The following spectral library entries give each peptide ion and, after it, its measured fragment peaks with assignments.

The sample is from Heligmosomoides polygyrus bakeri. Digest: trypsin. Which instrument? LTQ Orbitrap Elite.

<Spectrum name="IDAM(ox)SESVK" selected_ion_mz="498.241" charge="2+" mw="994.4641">
<m_z>110.072 112.056 130.085 136.070 147.112 152.056 175.118 179.092 183.112 187.078 201.123 207.088 229.118 258.140 278.125 285.135 300.155 303.212 333.206 352.185 384.184 424.201 432.256 448.149 488.706 547.284 549.287 563.189 632.327 692.228 696.325 703.362 710.330 767.361 818.386 820.289 864.378 882.388 955.422 972.442</m_z>
<height>4.4 7.4 6.9 14.6 15.1 7.2 27.1 6.1 8.8 5.9 31.7 4.4 46.3 5.8 4.5 8.0 9.3 17.4 10.3 7.2 13.3 17.6 8.9 4.7 15.0 7.7 24.1 9.5 4.8 8.2 15.4 22.3 7.6 51.9 32.9 11.7 7.4 86.4 4.9 100.0</height>
<ann>"" "" "y1-NH3" "" "y1" "" "" "" "" "" "a2" "" "b2" "" "" "" "b3" "" "" "y7-CH4SO(2+)" "y7(2+)" "" "" "" "" "" "y5" "" "y6-CH4SO" "" "y6" "y7-CH4SO" "" "y7" "y8-CH4SO" "" "y8-H2O" "y8" "" ""</ann>
</Spectrum>
Confidence in the match: confident, 98%